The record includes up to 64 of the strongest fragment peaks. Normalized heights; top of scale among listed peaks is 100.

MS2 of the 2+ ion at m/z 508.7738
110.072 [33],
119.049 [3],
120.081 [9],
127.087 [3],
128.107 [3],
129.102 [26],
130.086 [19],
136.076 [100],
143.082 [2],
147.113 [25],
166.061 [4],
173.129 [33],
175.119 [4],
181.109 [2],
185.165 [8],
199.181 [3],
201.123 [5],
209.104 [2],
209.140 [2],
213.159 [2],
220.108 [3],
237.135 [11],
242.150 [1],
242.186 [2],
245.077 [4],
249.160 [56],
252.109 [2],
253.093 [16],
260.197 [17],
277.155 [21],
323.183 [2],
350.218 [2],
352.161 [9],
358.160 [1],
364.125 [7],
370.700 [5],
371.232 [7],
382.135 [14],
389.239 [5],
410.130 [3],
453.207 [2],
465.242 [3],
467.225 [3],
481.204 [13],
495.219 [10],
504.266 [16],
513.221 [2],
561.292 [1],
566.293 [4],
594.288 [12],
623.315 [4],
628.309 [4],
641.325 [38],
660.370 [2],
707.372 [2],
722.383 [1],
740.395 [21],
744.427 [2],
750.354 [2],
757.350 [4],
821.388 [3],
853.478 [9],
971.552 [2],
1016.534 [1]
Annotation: none
Best hit: unidentified
Neutral mass: 1015.533 Da

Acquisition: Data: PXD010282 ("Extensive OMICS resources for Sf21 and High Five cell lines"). Species in the dataset: Spodoptera frugiperda and Trichoplusia ni. Sample conditions: strain: Sf21; material: cells; extract: tryptic peptides, high pH reversed-phase prefractionated; method: MaxQuant Andromeda peak list, HCD FTMS. Cleavage enzyme: trypsin. Multiply charged fragments may be listed at their singly charged m/z, since the data were charge-deconvoluted.